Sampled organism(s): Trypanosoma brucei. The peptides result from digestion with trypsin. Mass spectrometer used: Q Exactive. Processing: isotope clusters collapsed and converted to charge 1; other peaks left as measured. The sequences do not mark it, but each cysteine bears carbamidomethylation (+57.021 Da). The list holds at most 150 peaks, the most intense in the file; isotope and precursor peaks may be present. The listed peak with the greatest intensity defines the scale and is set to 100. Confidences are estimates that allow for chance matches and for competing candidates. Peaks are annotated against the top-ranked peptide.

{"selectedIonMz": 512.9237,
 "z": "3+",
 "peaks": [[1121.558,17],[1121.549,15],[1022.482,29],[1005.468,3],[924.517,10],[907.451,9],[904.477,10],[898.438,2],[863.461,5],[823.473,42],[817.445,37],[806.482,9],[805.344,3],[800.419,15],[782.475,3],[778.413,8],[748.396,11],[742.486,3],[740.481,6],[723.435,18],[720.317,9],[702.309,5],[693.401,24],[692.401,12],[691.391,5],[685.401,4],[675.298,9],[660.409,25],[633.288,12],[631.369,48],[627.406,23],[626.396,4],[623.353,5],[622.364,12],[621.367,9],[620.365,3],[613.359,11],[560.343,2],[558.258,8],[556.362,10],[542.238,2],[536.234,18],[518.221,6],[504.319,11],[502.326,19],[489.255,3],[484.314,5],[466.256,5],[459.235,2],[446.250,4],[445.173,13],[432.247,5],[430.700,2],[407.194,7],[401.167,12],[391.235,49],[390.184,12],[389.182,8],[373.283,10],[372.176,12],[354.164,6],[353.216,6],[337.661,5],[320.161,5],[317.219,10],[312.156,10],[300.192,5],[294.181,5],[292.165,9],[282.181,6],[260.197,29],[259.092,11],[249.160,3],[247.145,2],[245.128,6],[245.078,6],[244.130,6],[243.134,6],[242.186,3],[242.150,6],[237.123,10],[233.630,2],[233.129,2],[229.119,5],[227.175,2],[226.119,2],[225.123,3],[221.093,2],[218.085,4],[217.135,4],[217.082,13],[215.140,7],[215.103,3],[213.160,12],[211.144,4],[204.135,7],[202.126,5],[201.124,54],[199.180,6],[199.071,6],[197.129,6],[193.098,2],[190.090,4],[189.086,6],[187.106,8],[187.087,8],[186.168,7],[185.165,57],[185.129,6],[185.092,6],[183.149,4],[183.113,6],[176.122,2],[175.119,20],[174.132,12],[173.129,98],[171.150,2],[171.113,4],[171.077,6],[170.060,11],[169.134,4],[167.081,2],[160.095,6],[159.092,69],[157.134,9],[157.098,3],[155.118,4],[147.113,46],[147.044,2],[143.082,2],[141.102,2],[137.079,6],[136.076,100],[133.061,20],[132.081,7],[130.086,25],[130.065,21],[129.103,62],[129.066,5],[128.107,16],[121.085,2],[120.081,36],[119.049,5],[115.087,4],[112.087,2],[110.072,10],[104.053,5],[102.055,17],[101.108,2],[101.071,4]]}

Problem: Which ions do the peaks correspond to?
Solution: [(136.076, "imm Y"), (159.092, "imm W"), (129.103, "y1-H2O+"), (631.369, "y5+"), (147.113, "y1+"), (817.445, "y6+"), (260.197, "y2+"), (130.086, "y1-NH3+"), (502.326, "y4+"), (536.234, "b4+"), (102.055, "imm E"), (800.419, "y6-NH3+"), (445.173, "int. WEE"), (633.288, "b5+"), (372.176, "int. EEI"), (613.359, "y5-H2O+"), (373.283, "y3+"), (904.477, "y7+"), (292.165, "b2+"), (720.317, "b6+"), (389.182, "b3-H2O+"), (558.258, "int. WEEI"), (407.194, "b3+"), (137.079, "imm Y 13C"), (160.095, "imm W 13C"), (518.221, "b8++"), (354.164, "int. EEI-H2O"), (484.314, "y4-H2O+"), (702.309, "b6-H2O+"), (242.186, "y2-H2O+"), (101.108, "imm K")]

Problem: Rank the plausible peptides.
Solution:
* YKDEPSWEEILK [0.99]

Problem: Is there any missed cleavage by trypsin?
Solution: Missed after K2; count 1.

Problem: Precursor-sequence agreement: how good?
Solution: The calculated value is m/z 512.9242, and the resulting error is -1.0 ppm.